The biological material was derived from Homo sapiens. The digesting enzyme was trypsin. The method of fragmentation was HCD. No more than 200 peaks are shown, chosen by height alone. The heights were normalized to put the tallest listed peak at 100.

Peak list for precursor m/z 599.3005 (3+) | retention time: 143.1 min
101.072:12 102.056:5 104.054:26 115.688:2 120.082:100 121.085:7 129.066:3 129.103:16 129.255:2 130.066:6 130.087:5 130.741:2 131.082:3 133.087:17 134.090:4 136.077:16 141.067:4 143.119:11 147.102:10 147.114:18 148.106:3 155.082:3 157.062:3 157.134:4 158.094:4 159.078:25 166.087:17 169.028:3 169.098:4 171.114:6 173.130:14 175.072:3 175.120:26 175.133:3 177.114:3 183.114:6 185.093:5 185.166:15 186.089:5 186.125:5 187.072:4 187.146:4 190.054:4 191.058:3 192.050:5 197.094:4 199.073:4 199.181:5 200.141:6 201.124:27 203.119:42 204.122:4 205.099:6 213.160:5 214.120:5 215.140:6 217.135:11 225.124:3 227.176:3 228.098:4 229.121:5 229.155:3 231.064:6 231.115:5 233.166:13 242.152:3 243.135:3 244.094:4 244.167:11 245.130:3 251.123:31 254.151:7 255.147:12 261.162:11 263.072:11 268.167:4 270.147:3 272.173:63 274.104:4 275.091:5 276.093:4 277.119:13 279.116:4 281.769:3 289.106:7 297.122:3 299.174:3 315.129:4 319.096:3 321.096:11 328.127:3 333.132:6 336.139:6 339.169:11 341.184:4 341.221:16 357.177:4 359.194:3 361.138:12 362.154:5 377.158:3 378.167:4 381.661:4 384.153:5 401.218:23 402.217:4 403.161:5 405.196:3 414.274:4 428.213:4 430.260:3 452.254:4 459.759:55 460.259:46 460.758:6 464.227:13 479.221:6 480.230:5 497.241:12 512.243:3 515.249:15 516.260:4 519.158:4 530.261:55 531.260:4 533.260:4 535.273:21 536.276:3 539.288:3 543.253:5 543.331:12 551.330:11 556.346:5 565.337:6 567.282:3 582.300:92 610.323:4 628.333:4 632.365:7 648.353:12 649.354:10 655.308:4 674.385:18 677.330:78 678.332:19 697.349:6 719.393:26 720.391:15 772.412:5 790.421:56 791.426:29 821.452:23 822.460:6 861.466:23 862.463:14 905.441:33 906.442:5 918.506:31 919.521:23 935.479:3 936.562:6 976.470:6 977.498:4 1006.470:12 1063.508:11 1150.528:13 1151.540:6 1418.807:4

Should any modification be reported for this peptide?
Negative.

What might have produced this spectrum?
LSASSSISSADLFEEPR (confidence 99%)

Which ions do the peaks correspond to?
- y1+, 175.120
- y2+, 272.173
- y3+, 401.218
- y4+, 530.261
- y5+, 677.330
- y5++, 339.169
- y6+, 790.421
- y7+, 905.441
- y8+, 976.470
- y9+, 1063.508
- y10+, 1150.528
- b2+, 201.124
- b4+, 359.194
- b6+, 533.260
- b11+, 1006.470
- y1-NH3+, 158.094
- y2-NH3+, 255.147
- y4-H2O+, 512.243
- y6-H2O+, 772.412
- b2-H2O+, 183.114
- b3-H2O+, 254.151
- b4-H2O+, 341.184
- b5-H2O+, 428.213
- b6-H2O+, 515.249
- b7-H2O+, 628.333
- a2+, 173.130
- a3+, 244.167
- int. SAD, 274.104
- int. SSAD, 361.138
- imm E, 102.056
- imm F, 120.082
- imm F 13C, 121.085
- y3+ 13C, 402.217
- y4+ 13C, 531.260
- y5+ 13C, 678.332
- y6+ 13C, 791.426
- y7+ 13C, 906.442
- y10+ 13C, 1151.540

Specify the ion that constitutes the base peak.
mz=120.082; ion=imm F; description=the immonium ion of phenylalanine

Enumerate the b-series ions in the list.
b2, b4, b6 and b11.